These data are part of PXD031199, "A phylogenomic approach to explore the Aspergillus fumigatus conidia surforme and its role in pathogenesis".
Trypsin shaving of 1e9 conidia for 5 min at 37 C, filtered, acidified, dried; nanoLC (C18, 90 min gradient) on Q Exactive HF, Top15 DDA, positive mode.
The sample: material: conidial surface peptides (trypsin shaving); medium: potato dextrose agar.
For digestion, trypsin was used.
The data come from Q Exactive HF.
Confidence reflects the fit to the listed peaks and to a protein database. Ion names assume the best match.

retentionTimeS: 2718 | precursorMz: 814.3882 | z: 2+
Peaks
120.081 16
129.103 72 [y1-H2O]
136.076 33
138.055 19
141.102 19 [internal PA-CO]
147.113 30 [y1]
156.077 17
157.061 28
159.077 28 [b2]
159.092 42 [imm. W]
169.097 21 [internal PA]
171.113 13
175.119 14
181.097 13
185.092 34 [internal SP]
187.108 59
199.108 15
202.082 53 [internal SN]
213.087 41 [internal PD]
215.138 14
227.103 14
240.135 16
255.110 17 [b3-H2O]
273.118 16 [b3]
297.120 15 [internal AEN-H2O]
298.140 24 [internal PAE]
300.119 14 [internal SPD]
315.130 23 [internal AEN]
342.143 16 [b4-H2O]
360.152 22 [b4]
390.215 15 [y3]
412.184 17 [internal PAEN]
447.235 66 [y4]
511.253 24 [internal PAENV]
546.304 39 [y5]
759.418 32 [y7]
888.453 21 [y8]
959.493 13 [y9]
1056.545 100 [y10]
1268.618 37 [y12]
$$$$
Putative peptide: ASNSPDPAENVVGGWK, 0.99
Mods: none; Chemical formula: C70H106N20O25; Error: -1.2 ppm; Matched intensity: 76%; Cleavages seen: 11 of 15; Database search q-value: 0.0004; Neutral mass: 1626.762 Da; Cleavage: one end was not made by the enzyme; Stretches of unproven order: A1-S2, P5-D6, N10-V11, G14-W15